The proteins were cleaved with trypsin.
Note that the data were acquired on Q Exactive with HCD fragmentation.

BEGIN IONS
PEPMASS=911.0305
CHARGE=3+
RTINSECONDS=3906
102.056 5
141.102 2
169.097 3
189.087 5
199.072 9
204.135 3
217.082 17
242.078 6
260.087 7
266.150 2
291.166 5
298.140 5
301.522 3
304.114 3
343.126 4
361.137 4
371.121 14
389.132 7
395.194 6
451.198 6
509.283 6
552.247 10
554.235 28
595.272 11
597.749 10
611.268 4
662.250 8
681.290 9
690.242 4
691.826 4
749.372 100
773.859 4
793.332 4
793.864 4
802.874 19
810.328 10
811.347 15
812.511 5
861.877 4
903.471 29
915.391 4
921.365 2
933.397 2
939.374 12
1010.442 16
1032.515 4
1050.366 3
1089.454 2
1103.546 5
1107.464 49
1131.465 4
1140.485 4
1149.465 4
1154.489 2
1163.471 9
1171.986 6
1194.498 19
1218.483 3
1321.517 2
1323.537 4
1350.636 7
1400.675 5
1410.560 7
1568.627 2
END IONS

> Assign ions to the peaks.
204.14 → y(2)
291.17 → y(3)
451.20 → y(4)
552.25 → y(5)
681.29 → y(6)
810.33 → y(7)
939.37 → y(8)
1107.46 → y(10)
554.24 → y(10)(2+)
1194.50 → y(11)
597.75 → y(11)(2+)
1323.54 → y(12)
1410.56 → y(13)
1568.63 → y(15)
1171.99 → y(23)(2+)
260.09 → b(3)
389.13 → b(4)
690.24 → b(7)
1050.37 → b(11)
1321.52 → b(14)
921.37 → y(8)-H2O
1089.45 → y(10)-H2O
933.40 → y(18)-H2O(2+)
242.08 → b(3)-H2O
371.12 → b(4)-H2O
361.14 → a(4)
662.25 → a(7)
141.10 → internal PA-CO
169.10 → internal PA
189.09 → internal TS
199.07 → internal SE-H2O
217.08 → internal SE
298.14 → internal PAE
304.11 → internal TSD
102.06 → imm(E)

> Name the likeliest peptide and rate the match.
GDSEPGM[Oxidation]GTSDLGTSESPAEEETC[Carbamidomethyl]SGK (0.99)

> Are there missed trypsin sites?
No.

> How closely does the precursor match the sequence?
Since the calculated m/z is 911.0325, the error works out to -2.2 ppm.